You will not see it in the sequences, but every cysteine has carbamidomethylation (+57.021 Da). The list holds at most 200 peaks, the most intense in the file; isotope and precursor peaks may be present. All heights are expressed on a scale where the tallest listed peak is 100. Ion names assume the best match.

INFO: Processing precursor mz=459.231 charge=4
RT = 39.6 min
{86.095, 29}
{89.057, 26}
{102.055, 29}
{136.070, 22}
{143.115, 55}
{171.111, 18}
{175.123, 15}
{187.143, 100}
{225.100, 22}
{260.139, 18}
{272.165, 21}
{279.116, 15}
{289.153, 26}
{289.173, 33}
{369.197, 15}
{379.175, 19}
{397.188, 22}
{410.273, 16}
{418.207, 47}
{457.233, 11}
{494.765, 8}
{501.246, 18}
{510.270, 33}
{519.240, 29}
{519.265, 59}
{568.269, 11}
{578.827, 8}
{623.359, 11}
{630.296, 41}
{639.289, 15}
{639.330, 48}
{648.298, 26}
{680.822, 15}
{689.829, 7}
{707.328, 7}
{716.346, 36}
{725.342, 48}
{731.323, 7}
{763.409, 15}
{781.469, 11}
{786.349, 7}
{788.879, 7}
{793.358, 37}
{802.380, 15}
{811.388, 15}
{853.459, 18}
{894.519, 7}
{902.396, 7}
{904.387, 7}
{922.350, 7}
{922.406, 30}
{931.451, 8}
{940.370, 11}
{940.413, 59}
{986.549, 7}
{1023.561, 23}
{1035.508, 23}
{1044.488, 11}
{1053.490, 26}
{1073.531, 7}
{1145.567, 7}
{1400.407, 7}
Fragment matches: y_1 +R = 175.123, y_2 +N = 289.153, y_3 +E = 418.207, y_4 +T = 519.240, y_4++ = 260.139, y_5 +E = 648.298, y_6 +Y = 811.388, y_7 +E = 940.413, y_8 +I = 1053.490, y_10++ +SH = 639.289, y_11++ +T = 689.829, y_12++ +A = 725.342, b_2 +GI = 171.111, b_3 +T = 272.165, b_9 = 894.519, b_10 +E = 1023.561, y_4-H2O = 501.246, y_5-H2O = 630.296, y_6-H2O = 793.358, y_6-H2O++ = 397.188, y_7-H2O = 922.406, y_8-H2O = 1035.508, y_11-H2O++ = 680.822, y_12-H2O++ = 716.346, b_8-H2O = 763.409, a_2 = 143.115, SH internal = 225.100, imm L/I = 86.095, imm E = 102.055
Call: GITIATSHIEYETENR - near certain, 99%
Mods: none
Theoretical neutral mass: 1832.8905 Da
Intensity explained: 57%
Cleavages seen: 13 of 15
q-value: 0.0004
Neutral mass: 1832.895 Da

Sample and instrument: Sample conditions: organism: Helicobacter pylori. Protease used: trypsin.